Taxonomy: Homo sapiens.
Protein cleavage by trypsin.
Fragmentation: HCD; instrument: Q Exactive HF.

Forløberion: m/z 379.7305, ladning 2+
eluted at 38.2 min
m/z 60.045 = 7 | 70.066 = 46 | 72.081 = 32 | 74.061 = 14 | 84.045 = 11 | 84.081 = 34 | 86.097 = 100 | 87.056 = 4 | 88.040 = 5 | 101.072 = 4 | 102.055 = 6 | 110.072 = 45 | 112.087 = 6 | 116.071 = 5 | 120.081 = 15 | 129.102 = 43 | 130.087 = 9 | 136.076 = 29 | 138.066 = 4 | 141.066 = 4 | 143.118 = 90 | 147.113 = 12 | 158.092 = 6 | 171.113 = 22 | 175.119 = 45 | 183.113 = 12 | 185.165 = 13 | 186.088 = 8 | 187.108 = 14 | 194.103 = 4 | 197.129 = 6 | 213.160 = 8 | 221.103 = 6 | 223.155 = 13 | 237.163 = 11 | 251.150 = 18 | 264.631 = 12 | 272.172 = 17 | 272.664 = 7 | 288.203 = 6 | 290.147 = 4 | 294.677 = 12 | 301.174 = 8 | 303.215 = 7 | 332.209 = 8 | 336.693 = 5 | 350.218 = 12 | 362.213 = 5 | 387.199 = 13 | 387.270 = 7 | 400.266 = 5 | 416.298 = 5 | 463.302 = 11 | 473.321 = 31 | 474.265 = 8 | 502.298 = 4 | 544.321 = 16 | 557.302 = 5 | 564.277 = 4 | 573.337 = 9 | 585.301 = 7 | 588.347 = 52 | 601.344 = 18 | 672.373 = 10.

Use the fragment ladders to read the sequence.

Given a precursor m/z of 379.7305 and a charge of 2+, the neutral mass equals 757.446 Da.

Stepping through the y ions from the C-terminus, beginning from water plus a proton (19.018):
y1 175.119: +156.101 = R
y2 303.215: +128.096 = K
y3 416.298: +113.083 = L/I
y4 473.321: +57.023 = G
y5 588.347: +115.026 = D
From the last y ion to the whole peptide (MH+): 170.11 = a gap that may be A + V, or G + L/I (this step gives no order)

Sequence with mass gaps: (170.11 Da)DGLKR. Each L may be isoleucine.

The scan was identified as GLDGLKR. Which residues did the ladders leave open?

170.11: GL, 170.106 by calculation
Total: 757.445 Da calculated, 757.446 Da from the precursor.

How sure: 0.95
Explained peaks: 175.119: y1+ | 303.215: y2+ | 416.298: y3+ | 473.321: y4+ | 237.163: y4++ | 588.347: y5+ | 294.677: y5++ | 171.113: b2+ | 158.092: y1-NH3+ | 143.118: a2+ | 84.081: Imm-K-NH3 | 86.097: Imm-L/I | 88.040: Imm-D | 112.087: Imm-R-NH3